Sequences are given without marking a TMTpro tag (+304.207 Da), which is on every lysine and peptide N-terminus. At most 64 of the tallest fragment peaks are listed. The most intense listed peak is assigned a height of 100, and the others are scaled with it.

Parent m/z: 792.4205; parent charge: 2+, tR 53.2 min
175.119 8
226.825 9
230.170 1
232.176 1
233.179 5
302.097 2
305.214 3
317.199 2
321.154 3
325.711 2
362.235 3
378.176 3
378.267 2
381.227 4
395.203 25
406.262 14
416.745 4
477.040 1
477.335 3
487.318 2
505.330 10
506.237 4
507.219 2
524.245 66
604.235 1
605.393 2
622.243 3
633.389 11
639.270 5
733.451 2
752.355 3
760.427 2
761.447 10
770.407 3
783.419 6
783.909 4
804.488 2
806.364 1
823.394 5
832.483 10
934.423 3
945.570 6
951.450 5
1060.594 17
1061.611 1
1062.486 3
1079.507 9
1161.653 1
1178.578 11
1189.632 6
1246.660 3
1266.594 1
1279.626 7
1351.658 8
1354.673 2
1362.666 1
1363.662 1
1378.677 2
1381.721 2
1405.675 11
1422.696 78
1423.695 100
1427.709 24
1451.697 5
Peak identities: 524.245 (y4), 395.203 (y3), 1060.594 (b7), 406.262 (b1), 1178.578 (y10), 633.389 (b3), 832.483 (b5), 761.447 (b4), 505.330 (b2), 1079.507 (y9), 175.119 (y1), 945.570 (b6), 1189.632 (b8), 783.419 (precursor-H2O++), 823.394 (y7), 639.270 (y5), 951.450 (y8), 783.909 (precursor-NH3++), 506.237 (y4-H2O), 1062.486 (y9-NH3), 378.176 (y3-NH3), 622.243 (y5-NH3), 305.214 (tag ion), 752.355 (y6), 934.423 (y8-NH3), 1246.660 (b9), 477.335 (a2), 321.154 (y2-NH3), 507.219 (y4-NH3), 733.451 (a4), 378.267 (a1), 302.097 (int. DEG), 487.318 (b2-H2O), 804.488 (a5), 605.393 (a3), 806.364 (y7-NH3)
Possible peptides:
1. TVQQAIDEGYR [0.99]
Mods: only the fixed ones
Intensity explained: 49%
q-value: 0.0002
Stretches of unproven order: none

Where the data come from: The proteins had been digested by trypsin. The instrument used was Orbitrap Fusion Lumos.